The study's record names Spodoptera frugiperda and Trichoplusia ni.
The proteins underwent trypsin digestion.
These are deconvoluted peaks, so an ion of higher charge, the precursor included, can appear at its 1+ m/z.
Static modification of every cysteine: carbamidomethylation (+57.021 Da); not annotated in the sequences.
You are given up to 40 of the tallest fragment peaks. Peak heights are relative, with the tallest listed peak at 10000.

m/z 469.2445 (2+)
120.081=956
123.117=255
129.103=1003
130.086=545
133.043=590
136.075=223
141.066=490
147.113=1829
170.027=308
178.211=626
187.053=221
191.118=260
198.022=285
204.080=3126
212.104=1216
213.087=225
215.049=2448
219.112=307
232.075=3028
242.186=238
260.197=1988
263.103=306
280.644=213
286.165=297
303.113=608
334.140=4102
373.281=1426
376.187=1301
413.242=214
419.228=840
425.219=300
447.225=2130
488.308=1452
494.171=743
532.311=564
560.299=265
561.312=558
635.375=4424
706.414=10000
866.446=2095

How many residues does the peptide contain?
Residues: 8.

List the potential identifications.
- ACAFDLLK	99%

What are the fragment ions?
mz,ion
120.081,imm(F)
129.103,y1-H2O
130.086,y1-NH3
133.043,imm(C(cam))
147.113,y1
191.118,internal-AF-CO
204.080,a2
219.112,internal-AF
232.075,b2
242.186,y2-H2O
260.197,y2
263.103,internal-FD
303.113,b3
334.140,internal-AFD
373.281,y3
376.187,internal-FDL
447.225,internal-AFDL
488.308,y4
494.171,internal-CAFD
635.375,y5
706.414,y6
866.446,y7